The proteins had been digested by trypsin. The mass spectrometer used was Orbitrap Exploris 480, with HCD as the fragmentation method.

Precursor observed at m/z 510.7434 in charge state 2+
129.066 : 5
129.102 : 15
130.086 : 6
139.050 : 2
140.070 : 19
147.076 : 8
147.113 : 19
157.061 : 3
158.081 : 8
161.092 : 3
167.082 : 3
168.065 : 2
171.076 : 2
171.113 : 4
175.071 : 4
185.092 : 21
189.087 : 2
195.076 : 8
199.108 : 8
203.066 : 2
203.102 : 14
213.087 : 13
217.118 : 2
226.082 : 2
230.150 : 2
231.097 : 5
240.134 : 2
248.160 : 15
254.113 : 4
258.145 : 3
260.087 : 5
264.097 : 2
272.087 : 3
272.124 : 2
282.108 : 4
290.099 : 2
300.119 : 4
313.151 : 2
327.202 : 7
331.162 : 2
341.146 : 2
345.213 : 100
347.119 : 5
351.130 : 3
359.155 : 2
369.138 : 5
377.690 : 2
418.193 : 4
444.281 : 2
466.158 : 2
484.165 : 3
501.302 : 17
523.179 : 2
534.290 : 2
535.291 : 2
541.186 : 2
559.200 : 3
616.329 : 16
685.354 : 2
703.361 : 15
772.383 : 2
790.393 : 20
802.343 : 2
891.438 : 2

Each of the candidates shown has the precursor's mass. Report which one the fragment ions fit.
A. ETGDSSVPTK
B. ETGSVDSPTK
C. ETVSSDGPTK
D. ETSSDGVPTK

ETSSDGVPTK, listed as D. Count of matched b and y ions: 7 for A, 6 for B, 6 for C and 10 for D.

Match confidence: high, 99%
Fragment matches: y3 = 345.213 | y8 = 790.393 | y1 = 147.113 | y5 = 501.302 | y6 = 616.329 | y1-H2O = 129.102 | y2 = 248.160 | y7 = 703.361 | a2 = 203.102 | b2-H2O = 213.087 | internal-PT = 199.108 | internal-SS-CO = 147.076 | y3-H2O = 327.202 | y1-NH3 = 130.086 | internal-SDG = 260.087 | internal-SSDG = 347.119 | b2 = 231.097 | internal-PT-CO = 171.113 | internal-SS = 175.071 | b3-H2O = 300.119 | internal-SS-H2O = 157.061 | b6-H2O = 559.200 | internal-SSD-H2O = 272.087 | internal-TS-CO = 161.092 | internal-DGV = 272.124 | y7-H2O = 685.354 | internal-TS-H2O = 171.076 | internal-SD = 203.066 | y8-H2O = 772.383 | y4 = 444.281 | y9 = 891.438 | internal-TS = 189.087 | y2-H2O = 230.150 | internal-SDGV = 359.155 | internal-SSD = 290.099